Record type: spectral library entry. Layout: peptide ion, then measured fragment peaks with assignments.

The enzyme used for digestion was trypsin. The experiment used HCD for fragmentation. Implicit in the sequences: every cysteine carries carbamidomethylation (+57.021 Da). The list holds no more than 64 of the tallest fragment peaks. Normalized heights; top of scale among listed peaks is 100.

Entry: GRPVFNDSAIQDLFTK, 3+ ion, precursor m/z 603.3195
129.102;18 "y1-18"
136.076;21
147.113;21 "y1"
159.092;16
169.133;18
175.119;30
197.104;14 "b2-17"
197.129;14
199.181;24
200.140;18
201.123;37
209.139;14
219.149;97
228.134;32
229.117;16
233.165;38
237.136;20
244.093;18
247.145;15
248.161;24 "y2"
261.160;23
263.139;56
288.203;78
301.114;21
341.219;25
357.177;24 "internal IQD"
376.186;20 "internal DLF"
395.233;21 "y3"
410.251;20 "b4"
508.313;18 "y4"
509.246;15
537.240;34
557.320;23 "b5"
567.288;14
581.834;19
608.316;14
610.320;20
623.340;24 "y5"
636.310;31
671.361;15 "b6"
673.398;23
682.340;14
709.396;14
712.435;100
717.430;23
734.373;25 "y6-17"
751.399;44 "y6"
781.421;27
786.391;33 "b7"
827.459;17
829.491;25
850.404;25
864.485;32 "y7"
868.421;23
916.459;22 "a9"
926.536;41
935.526;13 "y8"
944.458;45 "b9"
945.505;33
946.548;17
976.563;14
981.511;20
1025.604;25
1162.654;15
Confidence: 99%

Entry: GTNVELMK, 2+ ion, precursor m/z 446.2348
69.046;13
70.066;24
72.082;34 "imm(V)"
74.061;47 "imm(T)"
84.045;16 "imm(E-18)"
84.081;31 "imm(K-17)"
86.061;36
86.097;97 "imm(L/I)"
87.056;54 "imm(N)"
88.040;9
91.058;12
96.045;11
102.055;10 "imm(E)"
104.053;25 "imm(M)"
110.072;13
113.071;57
120.081;11
129.102;41 "y1-18"
130.086;35 "y1-17"
131.082;89 "a2"
136.076;100
141.066;34 "b2-18"
147.113;74 "y1"
159.077;53 "b2"
167.056;8
175.119;24
185.092;11
185.165;10
186.124;24
198.087;8
201.123;8
203.121;17
214.119;25
215.140;7
216.098;6
217.137;6
229.118;11
243.134;10
249.160;62
255.109;12 "b3-18"
272.175;9
273.119;10 "b3"
277.155;7
278.153;38 "y2"
309.160;6
342.202;9 "internal VEL"
343.162;30 "internal NVE"
350.174;10
359.029;13
360.029;24
361.027;13
383.216;11
391.237;32 "y3"
456.246;14 "internal NVEL"
502.270;14 "y4-18"
520.280;37 "y4"
530.283;9
617.315;88
619.348;23 "y5"
662.346;9
678.431;9
716.365;13 "y6-17"
730.402;9
733.391;34 "y6"
Confidence: 99%

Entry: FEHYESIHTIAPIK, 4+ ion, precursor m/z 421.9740
120.081;70 "imm(F)"
129.103;23 "y1-18"
130.087;14 "y1-17"
136.076;22 "imm(Y)"
143.118;2
147.113;17 "y1"
157.134;16
158.093;2
159.092;5
166.086;10
169.097;2
175.119;13
177.103;6
183.149;6
185.129;17
185.165;7
187.144;4
199.181;32
201.124;4
203.118;3
207.114;3
211.145;3
213.160;6
215.140;3
221.103;5
227.176;8
237.124;20
249.099;8
251.122;6
256.166;6
260.197;3 "y2"
265.119;3
267.109;7
274.188;3
344.172;3
357.250;10 "y3"
386.187;3 "a3"
390.205;5
414.176;5 "b3"
428.287;6 "y4"
430.170;3 "internal EHY"
432.236;11
490.219;5
499.225;3
501.310;3
522.231;5 "b8^2"
551.251;3
561.286;3
563.753;7 "b9-18^2"
565.306;4
572.757;6 "b9^2"
582.280;3
601.274;2
607.382;4
618.300;100
634.315;3
637.331;10
641.312;8
642.418;4 "y6"
678.430;3
712.370;3
731.385;42
771.374;4
793.308;2 "b6"
Confidence: 99%

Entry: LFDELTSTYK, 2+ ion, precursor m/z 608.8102
84.045;6 "imm(E-18)"
84.081;7 "imm(K-17)"
86.097;100 "imm(L/I)"
87.056;4
101.072;4
102.056;5 "imm(E)"
104.053;2
110.072;5
120.081;48 "imm(F)"
129.103;8 "y1-18"
130.087;5 "y1-17"
131.118;9
136.076;9 "imm(Y)"
143.119;2
147.113;8 "y1"
159.092;4
170.092;4
173.129;10
175.119;8
181.061;9
182.068;3
183.113;2
197.129;3 "internal LT-18"
201.124;6
215.140;3 "internal LT"
225.123;5
229.117;2
233.165;29 "a2"
235.107;3 "internal FD-28"
242.150;10
245.078;4 "internal DE"
257.124;2
261.160;5 "b2"
262.086;11
263.102;2 "internal FD"
272.172;3
276.154;2
310.177;6 "y2"
358.161;3 "internal DEL"
359.241;4
376.187;2 "b3"
383.195;2
385.101;3
411.226;3 "y3"
459.208;2 "internal DELT"
462.237;6
498.257;7 "y4"
543.288;5
546.307;3
575.321;2
599.303;7 "y5"
637.331;3
676.367;4
712.389;5 "y6"
748.405;2
805.458;3
841.425;16 "y7"
861.486;3
938.443;2 "y8-18"
954.505;6
956.459;18 "y8"
958.478;2
975.514;10
1103.529;6 "y9"
Confidence: 99%